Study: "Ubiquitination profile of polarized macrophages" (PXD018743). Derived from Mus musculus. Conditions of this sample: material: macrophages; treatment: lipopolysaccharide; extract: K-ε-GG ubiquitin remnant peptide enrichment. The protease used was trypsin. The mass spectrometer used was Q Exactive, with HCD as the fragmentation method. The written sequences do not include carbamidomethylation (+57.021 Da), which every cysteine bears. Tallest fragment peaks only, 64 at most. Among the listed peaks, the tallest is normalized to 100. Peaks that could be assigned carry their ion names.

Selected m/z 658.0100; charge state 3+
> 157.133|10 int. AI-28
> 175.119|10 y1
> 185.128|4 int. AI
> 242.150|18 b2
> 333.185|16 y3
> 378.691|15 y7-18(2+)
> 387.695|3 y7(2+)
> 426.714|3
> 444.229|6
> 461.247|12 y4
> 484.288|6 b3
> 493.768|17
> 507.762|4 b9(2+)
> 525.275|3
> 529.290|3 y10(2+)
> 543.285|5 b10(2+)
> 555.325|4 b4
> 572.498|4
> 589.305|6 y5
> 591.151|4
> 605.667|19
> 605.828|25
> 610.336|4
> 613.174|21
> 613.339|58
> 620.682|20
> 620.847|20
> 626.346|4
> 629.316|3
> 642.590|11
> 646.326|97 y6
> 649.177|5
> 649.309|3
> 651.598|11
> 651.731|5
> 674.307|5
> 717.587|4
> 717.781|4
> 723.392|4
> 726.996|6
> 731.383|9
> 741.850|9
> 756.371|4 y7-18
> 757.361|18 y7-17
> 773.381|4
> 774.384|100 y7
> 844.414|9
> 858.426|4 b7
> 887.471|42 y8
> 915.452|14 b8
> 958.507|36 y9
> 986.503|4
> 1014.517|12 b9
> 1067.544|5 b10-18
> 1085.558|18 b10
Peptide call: IQK[+114.0429]ASSEGVAIQGQQGTR (0.99)
Modified residues: a diglycine remnant of ubiquitin on K3; Formula: C80H138N28O30; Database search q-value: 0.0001; Protein match: MKIAA0225 protein (Nup205, Q6ZQG1); Residues: 126-143; Species: Mus musculus